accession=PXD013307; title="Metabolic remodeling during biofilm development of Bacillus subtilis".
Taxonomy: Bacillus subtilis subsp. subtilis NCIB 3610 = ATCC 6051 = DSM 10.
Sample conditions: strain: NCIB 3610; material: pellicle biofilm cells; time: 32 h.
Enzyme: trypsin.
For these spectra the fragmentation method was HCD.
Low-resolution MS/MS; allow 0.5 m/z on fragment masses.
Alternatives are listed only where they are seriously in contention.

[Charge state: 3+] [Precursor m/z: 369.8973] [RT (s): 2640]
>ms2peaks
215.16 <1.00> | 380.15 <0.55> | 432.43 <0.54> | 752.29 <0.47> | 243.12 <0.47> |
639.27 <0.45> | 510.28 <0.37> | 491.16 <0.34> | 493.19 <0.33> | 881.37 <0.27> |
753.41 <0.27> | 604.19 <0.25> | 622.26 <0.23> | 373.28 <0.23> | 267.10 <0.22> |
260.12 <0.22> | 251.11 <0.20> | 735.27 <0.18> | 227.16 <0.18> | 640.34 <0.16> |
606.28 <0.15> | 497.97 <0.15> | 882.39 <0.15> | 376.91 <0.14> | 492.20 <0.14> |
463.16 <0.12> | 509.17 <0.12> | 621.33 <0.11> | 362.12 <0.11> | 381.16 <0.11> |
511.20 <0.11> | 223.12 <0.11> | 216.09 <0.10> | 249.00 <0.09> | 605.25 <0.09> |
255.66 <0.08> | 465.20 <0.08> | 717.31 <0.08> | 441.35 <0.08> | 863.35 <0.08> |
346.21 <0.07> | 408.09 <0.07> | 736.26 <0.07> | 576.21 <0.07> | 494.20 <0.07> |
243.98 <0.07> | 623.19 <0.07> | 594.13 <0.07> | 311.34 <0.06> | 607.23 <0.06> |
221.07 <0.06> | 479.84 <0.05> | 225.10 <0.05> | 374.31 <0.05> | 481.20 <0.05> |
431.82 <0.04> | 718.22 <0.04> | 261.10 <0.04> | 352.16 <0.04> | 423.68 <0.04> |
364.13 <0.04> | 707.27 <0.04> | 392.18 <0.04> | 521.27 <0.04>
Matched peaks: 260.12 is y2 +LK | 373.28 is y3 +L | 510.28 is y4 +H | 255.66 is y4²⁺ | 639.27 is y5 +E | 752.29 is y6 +I | 376.91 is y6²⁺ | 881.37 is y7 +E | 441.35 is y7²⁺ | 497.97 is y8²⁺ +L | 227.16 is b2 +IL | 735.27 is b6 | 481.20 is b8²⁺ +LL | 243.12 is y2-NH3 | 717.31 is b6-H2O | 374.31 is y3+i | 511.20 is y4+i | 640.34 is y5+i | 718.22 is b6-H2O+i | 736.26 is b6+i | 753.41 is y6+i | 882.39 is y7+i
Peptide call: ILEIEHLLK [0.99]
Chemical formula: C52H90N12O14
Precursor mass error: +0.1 ppm
Intensity explained: 41%
Bonds covered: 8 of 8
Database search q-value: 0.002
Protein match: Uncharacterized ABC transporter ATP-binding protein YurJ (yurJ, O32151)
Taxon: Bacillus subtilis
Measured neutral mass: 1106.670 Da